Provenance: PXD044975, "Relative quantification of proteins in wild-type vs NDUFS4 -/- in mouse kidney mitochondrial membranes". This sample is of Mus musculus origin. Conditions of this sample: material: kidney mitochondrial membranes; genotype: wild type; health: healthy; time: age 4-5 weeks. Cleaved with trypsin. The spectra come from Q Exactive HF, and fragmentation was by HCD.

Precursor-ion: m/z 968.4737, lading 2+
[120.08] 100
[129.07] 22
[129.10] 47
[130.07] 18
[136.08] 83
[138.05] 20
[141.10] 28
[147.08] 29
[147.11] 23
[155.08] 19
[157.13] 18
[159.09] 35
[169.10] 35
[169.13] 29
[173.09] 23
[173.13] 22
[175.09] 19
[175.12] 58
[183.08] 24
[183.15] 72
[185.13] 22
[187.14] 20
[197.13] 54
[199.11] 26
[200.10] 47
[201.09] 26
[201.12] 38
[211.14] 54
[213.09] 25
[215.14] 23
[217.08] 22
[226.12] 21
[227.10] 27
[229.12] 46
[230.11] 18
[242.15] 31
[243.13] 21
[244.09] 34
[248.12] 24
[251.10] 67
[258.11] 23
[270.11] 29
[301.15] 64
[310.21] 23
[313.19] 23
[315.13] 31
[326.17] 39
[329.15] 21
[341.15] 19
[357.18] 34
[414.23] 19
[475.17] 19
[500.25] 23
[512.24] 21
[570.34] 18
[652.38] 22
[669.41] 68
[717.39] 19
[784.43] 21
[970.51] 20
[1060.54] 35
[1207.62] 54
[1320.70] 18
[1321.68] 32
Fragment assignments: y3 301.15; y4 414.23; y5 570.34; y6 669.41; y7 784.43; y9 1060.54; y10 1207.62; y11 1320.70; b2 200.10; b3 315.13; y6-NH3 652.38; b2-NH3 183.08; internal EDVR 500.25; immonium F 120.08
First choice: AQDTAELFFEDVRLPAN (0.99)
PTMs: none; Molecular formula: C86H130N22O29; Calculated mass: 1934.9374 Da; Cleavages seen: 10 of 16; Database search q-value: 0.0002; Taxon: Mus musculus; Peptide ends: one end was not made by the enzyme; Order taken from the database: A1-Q2, T4-E6, F9-E10, P15-N17